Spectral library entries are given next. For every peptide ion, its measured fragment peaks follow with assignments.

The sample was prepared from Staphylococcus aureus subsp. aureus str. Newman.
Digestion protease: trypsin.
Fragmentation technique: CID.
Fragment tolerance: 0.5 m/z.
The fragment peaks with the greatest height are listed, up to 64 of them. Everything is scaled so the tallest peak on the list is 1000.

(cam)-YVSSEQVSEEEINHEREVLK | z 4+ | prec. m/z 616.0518
1. 193.1 47 "a1"
2. 292.2 135 "a2"
3. 320.2 58 "b2"
4. 376.3 46
5. 456.1 33
6. 459.7 32
7. 460.5 43
8. 476.1 34
9. 501.6 66
10. 533.7 33
11. 538.1 158 "y13+++"
12. 539.0 37
13. 566.1 37
14. 569.7 47
15. 570.9 63
16. 571.8 37
17. 584.7 39
18. 589.5 36
19. 593.9 120
20. 597.5 60
21. 598.5 43
22. 600.4 89
23. 603.9 98
24. 605.0 101
25. 606.7 144
26. 607.5 76
27. 633.8 41 "y10++"
28. 637.4 34
29. 650.8 34
30. 657.5 78
31. 658.4 77
32. 659.5 37
33. 685.8 33
34. 691.2 62
35. 698.6 165 "y11++"
36. 704.6 52
37. 708.9 130 "y18-H2O+++"
38. 714.8 1000 "y18+++"
39. 745.2 41
40. 747.9 112 "y19+++"
41. 748.9 32
42. 751.4 126 "b6"
43. 753.6 37
44. 763.1 162 "y12++"
45. 770.6 48
46. 771.6 32
47. 772.7 52
48. 797.7 49
49. 805.7 189
50. 806.6 750 "y13++"
51. 817.4 33
52. 835.4 36
53. 836.3 37
54. 849.3 52
55. 850.3 70 "b7"
56. 855.9 155 "y14++"
57. 856.6 76
58. 858.3 93
59. 859.2 36
60. 911.2 55
61. 919.9 67
62. 920.6 38
63. 984.8 44
64. 998.7 37
Est. probability: 0.85